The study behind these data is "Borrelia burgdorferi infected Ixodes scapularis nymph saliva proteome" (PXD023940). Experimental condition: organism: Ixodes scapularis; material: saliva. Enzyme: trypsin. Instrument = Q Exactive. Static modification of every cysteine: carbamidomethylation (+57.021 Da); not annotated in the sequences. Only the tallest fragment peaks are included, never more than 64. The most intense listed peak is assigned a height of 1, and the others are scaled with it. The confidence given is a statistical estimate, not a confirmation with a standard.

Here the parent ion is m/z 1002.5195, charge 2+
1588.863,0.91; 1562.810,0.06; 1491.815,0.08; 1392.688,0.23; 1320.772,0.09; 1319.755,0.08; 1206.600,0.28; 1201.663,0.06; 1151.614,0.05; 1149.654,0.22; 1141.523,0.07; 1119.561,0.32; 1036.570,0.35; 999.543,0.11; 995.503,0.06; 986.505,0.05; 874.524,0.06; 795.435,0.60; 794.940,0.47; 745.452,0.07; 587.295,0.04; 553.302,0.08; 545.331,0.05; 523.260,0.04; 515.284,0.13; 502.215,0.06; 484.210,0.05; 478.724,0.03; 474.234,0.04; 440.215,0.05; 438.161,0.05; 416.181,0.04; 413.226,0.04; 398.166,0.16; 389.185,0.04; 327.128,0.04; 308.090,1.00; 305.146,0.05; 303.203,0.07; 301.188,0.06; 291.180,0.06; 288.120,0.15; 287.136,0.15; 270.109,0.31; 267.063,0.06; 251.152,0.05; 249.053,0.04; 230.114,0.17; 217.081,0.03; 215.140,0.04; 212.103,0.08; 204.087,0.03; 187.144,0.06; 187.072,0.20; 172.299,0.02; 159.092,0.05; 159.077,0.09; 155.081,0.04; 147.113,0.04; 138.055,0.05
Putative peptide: DATQPGDGLLYQVTELGVK (prob. 99%)
Modified residues: none
Molecular formula: C88H142N22O31
Mass error: +1.7 ppm
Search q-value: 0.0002
Measured neutral mass: 2003.024 Da
Ions assigned: y1 (147.113) | internal PG (155.081) | a2 (159.077) | b2 (187.072) | internal TQ-H2O (212.103) | internal TQ (230.114) | b3-H2O (270.109) | b3 (288.120) | y3 (303.203) | b4-H2O (398.166) | b4 (416.181) | internal PGDGL (440.215) | y5 (545.331) | internal PGDGLL (553.302) | y7 (745.452) | y15(2+) (794.940) | y15(2+) iso1 (795.435) | y9 (1036.570) | y10 (1149.654) | y12 (1319.755) | y14 (1491.815) | y15 (1588.863)